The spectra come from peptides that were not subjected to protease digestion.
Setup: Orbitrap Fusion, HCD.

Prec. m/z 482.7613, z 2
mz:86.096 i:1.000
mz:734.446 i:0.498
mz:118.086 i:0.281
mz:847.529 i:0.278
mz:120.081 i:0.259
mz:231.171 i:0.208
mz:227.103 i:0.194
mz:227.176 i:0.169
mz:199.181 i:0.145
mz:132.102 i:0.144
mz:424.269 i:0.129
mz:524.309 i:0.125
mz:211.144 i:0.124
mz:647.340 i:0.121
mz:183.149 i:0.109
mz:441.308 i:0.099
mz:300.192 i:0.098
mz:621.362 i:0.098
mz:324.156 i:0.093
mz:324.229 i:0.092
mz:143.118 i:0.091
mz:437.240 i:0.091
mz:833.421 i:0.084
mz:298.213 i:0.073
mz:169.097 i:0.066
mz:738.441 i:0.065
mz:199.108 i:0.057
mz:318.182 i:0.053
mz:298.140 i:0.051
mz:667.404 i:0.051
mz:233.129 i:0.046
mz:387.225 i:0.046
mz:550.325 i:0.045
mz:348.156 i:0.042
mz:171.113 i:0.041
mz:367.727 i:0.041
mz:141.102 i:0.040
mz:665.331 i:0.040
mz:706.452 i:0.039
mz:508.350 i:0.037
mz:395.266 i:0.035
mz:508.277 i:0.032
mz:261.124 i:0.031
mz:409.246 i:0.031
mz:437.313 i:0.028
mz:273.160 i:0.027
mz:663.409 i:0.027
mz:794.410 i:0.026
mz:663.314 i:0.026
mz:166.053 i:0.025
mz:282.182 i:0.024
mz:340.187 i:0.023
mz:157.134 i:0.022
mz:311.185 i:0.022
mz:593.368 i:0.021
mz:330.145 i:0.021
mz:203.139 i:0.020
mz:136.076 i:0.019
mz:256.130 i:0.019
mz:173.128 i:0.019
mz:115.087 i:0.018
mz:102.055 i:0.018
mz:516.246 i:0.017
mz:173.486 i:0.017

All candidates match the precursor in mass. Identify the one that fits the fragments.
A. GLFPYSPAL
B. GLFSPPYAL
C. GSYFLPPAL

Candidate A. b and y ions matched: 10 for A, 7 for B and 5 for C.

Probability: 99%
Identified fragments: {"132.102": "y1 +L", "203.139": "y2 +A", "300.192": "y3 +P", "387.225": "y4 +S", "647.340": "y6 +PY", "794.410": "y7 +F", "171.113": "b2 +GL", "318.182": "b3 +F", "665.331": "b6 +PYS", "833.421": "b8 +PA", "282.182": "y3-H2O", "143.118": "a2", "256.130": "internal SPA", "330.145": "internal PYS-H2O", "348.156": "internal PYS", "516.246": "internal PYSPA", "86.096": "imm. L/I", "120.081": "imm. F", "136.076": "imm. Y"}
Likely also present: LLAPEPLLV, 2+, precursor 482.81. Ions: y1 118.086, b2 227.176, y2 231.171, b3 298.213, b4 395.266, y4 441.308, b5 524.309, b6 621.362, y6 667.404, b7 734.446, y7 738.441, b8 847.529